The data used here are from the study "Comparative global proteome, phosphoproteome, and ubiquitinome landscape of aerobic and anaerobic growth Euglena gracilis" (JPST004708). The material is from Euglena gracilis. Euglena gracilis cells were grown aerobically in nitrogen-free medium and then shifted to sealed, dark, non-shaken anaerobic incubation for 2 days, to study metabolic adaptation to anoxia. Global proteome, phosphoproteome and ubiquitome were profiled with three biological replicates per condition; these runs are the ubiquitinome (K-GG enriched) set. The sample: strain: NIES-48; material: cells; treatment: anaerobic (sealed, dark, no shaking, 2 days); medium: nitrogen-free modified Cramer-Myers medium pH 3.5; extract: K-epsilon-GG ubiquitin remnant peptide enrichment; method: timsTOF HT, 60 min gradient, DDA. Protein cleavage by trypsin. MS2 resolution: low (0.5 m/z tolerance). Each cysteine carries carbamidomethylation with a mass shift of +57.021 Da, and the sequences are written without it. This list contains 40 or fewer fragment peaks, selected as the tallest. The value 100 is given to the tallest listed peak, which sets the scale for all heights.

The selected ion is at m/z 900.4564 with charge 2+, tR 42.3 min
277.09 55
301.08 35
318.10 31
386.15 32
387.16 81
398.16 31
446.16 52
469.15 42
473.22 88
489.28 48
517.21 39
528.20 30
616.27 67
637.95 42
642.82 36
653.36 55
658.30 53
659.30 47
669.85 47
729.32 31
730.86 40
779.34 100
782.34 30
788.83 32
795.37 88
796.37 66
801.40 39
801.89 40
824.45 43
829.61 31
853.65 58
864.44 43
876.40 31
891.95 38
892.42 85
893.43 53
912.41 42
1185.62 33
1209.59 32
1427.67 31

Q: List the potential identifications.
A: AQWMVYLIHNAPGGSR - 99%

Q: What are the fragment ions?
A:
* 779.34 = b6
* 795.37 = y8
* 473.22 = y5
* 892.42 = b7
* 616.27 = b5
* 658.30 = y7
* 893.43 = b7 M+1
* 517.21 = b4
* 801.40 = y14^2+
* 642.82 = y12^2+
* 386.15 = b3
* 398.16 = y8^2+

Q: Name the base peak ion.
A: You are looking at b6 at m/z 779.34, which corresponds to the first 6 residues (AQWMVY), charge 1+.

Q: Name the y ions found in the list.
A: y5, y7, y8, y12 and y14.

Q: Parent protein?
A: Wax ester synthase/diacylglycerol acyltransferase (WSD2, A0A1E1GJD2), residues 163 to 178.